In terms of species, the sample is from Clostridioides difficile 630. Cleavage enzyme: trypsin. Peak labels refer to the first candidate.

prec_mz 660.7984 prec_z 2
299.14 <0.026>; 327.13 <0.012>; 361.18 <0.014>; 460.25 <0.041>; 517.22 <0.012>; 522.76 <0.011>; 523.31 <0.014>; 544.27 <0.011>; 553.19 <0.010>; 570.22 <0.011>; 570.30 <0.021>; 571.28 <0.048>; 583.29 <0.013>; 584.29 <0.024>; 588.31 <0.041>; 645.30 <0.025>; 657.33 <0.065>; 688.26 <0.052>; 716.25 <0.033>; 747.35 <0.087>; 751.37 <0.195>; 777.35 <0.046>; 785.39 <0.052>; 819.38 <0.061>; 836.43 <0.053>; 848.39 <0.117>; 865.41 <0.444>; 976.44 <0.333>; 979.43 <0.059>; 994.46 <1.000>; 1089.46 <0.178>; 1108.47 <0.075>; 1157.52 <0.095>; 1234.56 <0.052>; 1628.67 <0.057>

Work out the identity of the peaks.
361.18 (y3 +ADR); 460.25 (y4 +V); 588.31 (y5 +Q); 751.37 (y6 +Y); 865.41 (y7 +N); 994.46 (y8 +E); 1157.52 (y9 +Y); 327.13 (b2 +YY); 570.22 (b4 +EN); 570.30 (y5-H2O); 571.28 (y5-NH3); 848.39 (y7-NH3); 976.44 (y8-H2O); 553.19 (b4-NH3); 716.25 (b5-NH3); 299.14 (a2)

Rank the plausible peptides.
#1 YYENYQVADR, 0.99

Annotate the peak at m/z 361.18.
The signal at m/z 361.18 is annotated y3: the last 3 residues (ADR), charge 1+.

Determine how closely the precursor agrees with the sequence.
The calculated m/z equals 660.7964; accordingly, the error equals +3.0 ppm.

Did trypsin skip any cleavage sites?
Zero.